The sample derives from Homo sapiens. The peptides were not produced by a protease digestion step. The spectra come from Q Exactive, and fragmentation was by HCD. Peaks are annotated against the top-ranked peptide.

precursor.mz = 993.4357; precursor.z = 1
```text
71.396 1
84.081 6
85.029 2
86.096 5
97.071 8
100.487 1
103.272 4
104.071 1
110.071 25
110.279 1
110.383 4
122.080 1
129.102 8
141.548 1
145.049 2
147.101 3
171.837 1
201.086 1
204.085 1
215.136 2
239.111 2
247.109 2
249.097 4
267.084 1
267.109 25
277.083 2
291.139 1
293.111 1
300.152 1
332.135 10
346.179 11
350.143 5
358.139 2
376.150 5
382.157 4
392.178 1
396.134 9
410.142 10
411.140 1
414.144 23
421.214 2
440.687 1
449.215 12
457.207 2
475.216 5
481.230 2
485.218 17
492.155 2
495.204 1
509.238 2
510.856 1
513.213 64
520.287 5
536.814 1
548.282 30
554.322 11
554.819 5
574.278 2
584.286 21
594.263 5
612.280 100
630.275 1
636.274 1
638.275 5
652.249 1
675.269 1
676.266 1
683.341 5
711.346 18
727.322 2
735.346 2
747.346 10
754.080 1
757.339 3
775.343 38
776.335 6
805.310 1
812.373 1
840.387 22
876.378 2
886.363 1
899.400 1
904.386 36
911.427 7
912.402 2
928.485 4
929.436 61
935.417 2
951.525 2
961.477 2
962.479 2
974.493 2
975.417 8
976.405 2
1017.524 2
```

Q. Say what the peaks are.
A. 382.16 [y3 +YEA] | 481.23 [y4 +V] | 267.11 [b2 +HE] | 414.14 [b3 +M(ox)] | 513.21 [b4 +V] | 612.28 [b5 +V] | 775.34 [b6 +Y] | 904.39 [b7 +E] | 201.09 [y2-H2O] | 350.14 [b3-CH4SO] | 449.22 [b4-CH4SO] | 495.20 [b4-H2O] | 548.28 [b5-CH4SO] | 711.35 [b6-CH4SO] | 757.34 [b6-H2O] | 840.39 [b7-CH4SO] | 239.11 [a2] | 485.22 [a4] | 584.29 [a5] | 747.35 [a6] | 929.44 [parent-CH4SO] | 975.42 [parent-H2O] | 976.41 [parent-NH3] | 247.11 [int M(ox)V] | 277.08 [int EM(ox)] | 293.11 [int YE] | 346.18 [int M(ox)VV] | 376.15 [int EM(ox)V] | 392.18 [int VYE] | 509.24 [int M(ox)VVY] | 110.07 [immonium H]

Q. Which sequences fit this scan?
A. HEM(ox)VVYEA
Confidence: 0.99

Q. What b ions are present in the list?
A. b2, b3, b4, b5, b6 and b7.

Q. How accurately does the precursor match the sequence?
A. Calculation gives m/z 993.4346, hence an error of +1.1 ppm.